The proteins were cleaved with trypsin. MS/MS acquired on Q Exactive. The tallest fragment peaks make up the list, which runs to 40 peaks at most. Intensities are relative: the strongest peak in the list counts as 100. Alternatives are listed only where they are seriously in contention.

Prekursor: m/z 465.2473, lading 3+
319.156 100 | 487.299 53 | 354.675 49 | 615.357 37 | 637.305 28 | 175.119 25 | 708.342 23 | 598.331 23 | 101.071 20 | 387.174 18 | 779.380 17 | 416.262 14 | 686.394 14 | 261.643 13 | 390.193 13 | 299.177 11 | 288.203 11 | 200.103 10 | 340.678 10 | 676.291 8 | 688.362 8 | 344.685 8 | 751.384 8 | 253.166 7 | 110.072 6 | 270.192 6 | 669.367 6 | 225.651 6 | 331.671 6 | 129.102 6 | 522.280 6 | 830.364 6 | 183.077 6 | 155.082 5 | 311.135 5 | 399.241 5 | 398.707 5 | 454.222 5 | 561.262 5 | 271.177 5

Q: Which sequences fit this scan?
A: LRHDDAAQAQLR
Estimated probability: 0.99

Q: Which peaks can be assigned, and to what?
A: immonium Q at 101.071; immonium H at 110.072; y1 at 175.119; internal AQ at 200.103; b2-NH3 at 253.166; b4++ at 261.643; b2 at 270.192; y2-NH3 at 271.177; y2 at 288.203; b5++ at 319.156; b6++ at 354.675; b7++ at 390.193; y3 at 416.262; b8++ at 454.222; y4 at 487.299; b4 at 522.280; y5-NH3 at 598.331; y5 at 615.357; b5 at 637.305; y6-NH3 at 669.367; y6 at 686.394; b6 at 708.342; a7 at 751.384; b7 at 779.380

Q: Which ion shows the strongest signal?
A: m/z 319.156 is b5++: the first 5 residues (LRHDD), charge 2+.

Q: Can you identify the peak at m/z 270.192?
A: Ion b2 is the peak at m/z 270.192: the first 2 residues (LR), charge 1+.